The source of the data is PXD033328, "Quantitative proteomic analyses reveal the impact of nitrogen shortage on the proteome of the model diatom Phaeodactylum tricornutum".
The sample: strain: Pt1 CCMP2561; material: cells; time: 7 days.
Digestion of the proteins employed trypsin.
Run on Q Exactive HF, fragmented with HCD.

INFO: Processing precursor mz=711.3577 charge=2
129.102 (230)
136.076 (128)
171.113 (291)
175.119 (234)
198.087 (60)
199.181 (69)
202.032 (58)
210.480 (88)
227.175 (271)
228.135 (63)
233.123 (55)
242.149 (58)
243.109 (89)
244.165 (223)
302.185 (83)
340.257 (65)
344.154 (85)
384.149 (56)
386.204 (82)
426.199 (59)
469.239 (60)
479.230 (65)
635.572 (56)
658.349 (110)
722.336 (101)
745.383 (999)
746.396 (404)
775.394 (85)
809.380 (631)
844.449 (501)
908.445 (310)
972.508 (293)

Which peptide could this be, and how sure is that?
* LGTNQVSSAM(ox)LER	99%

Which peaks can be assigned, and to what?
- 175.119: y1
- 722.336: y6
- 809.380: y7
- 908.445: y8
- 171.113: b2
- 386.204: b4
- 658.349: y6-CH4SO
- 745.383: y7-CH4SO
- 844.449: y8-CH4SO
- 972.508: y9-CH4SO
- 244.165: a3
- 344.154: int(TNQ)

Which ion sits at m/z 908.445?
The peak at m/z 908.445 is y8: the last 8 residues (VSSAMLER), charge 1+.

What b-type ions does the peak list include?
b2 and b4.

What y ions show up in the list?
y1, y6, y7 and y8.